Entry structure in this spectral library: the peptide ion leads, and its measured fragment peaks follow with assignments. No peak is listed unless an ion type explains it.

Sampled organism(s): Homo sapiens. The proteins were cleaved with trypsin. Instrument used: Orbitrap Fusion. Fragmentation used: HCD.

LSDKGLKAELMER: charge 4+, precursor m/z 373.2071
158.092,88 <y1-17>;
175.071,146 <int SD-28>;
175.118,666 <y1>;
201.087,104 <int AE>;
203.066,97 <int SD>;
244.128,99 <int DK>;
286.150,132 <y2-18>;
287.135,144 <y2-17>;
299.208,86 <int KGL>;
304.162,738 <y2>;
370.245,124 <int GLKA>;
388.183,133 <int SDKG>;
418.175,99 <y3-17>;
435.202,1000 <y3>;
438.735,210 <y7^2+>;
459.578,165 <y12^3+>;
473.273,94 <a5>;
501.267,250 <b5>;
523.788,259 <y9^2+>;
548.287,635 <y4>;
587.836,170 <y10^2+>;
659.319,142 <y5-18>;
677.330,440 <y5>;
748.366,641 <y6>;
876.461,160 <y7>
Assignment confidence: 0.99

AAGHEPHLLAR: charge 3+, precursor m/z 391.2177
110.071,781 <imm H>;
115.086,520 <a2>;
143.081,215 <b2>;
175.119,572 <y1>;
246.156,196 <y2>;
266.125,414 <int AGH>;
305.195,393 <y5^2+>;
324.131,298 <int GHE>;
353.723,240 <y6^2+>;
359.241,483 <y3>;
395.168,188 <int AGHE>;
409.241,151 <y7-18^2+>;
472.325,519 <y4>;
609.382,171 <y5>;
706.438,1000 <y6>;
835.478,256 <y7>
Assignment confidence: 0.99

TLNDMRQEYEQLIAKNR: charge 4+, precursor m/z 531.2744
136.076,147 <imm Y>;
175.120,64 <y1>;
187.144,1000 <a2>;
215.140,122 <b2>;
289.160,65 <y2>;
301.194,122 <y5^2+>;
488.295,464 <y4>;
560.295,125 <y13^3+>;
601.379,355 <y5>;
636.653,426 <y15^3+>;
714.466,156 <y6>;
842.524,128 <y7>
Assignment confidence: 0.99